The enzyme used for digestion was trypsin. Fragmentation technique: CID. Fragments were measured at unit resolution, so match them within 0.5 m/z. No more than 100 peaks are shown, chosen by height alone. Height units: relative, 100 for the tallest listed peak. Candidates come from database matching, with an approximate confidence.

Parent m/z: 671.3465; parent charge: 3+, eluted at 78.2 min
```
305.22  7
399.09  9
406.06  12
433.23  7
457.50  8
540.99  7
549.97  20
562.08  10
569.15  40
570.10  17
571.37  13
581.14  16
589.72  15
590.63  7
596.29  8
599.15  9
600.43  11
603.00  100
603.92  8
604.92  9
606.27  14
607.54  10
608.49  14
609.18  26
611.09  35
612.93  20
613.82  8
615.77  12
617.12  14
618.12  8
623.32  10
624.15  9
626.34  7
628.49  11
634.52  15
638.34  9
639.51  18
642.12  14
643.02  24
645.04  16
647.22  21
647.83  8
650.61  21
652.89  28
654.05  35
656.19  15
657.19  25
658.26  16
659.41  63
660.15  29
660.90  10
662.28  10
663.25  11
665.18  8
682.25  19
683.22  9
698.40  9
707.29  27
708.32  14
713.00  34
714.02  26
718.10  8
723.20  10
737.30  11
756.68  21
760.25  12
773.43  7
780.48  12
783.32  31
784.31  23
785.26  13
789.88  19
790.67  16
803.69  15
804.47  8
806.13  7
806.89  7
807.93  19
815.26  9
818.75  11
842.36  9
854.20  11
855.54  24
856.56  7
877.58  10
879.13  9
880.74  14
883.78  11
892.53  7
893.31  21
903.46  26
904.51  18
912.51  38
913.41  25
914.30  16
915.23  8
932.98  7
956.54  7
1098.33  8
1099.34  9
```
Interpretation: STPLTVEEQIMTIYTGTK 0.99
Precursor error: -0.3 ppm | Backbone bonds with an ion: 10 of 17 | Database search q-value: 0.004 | Cleavage: one end was not made by the enzyme | Order not shown by the fragments: S1-T2, P3-L4, T5-V6, E8-I10, G16-K18
Annotated peaks: 569.15 y5+, 912.51 y16++, 783.32 y7+, 707.29 y12++, 643.02 y11++, 549.97 b10++, 682.25 y6+, 570.10 y5+ M+1, 406.06 y4+, 683.22 y6+ M+1, 399.09 b4+, 305.22 y3+, 540.99 b10-H2O++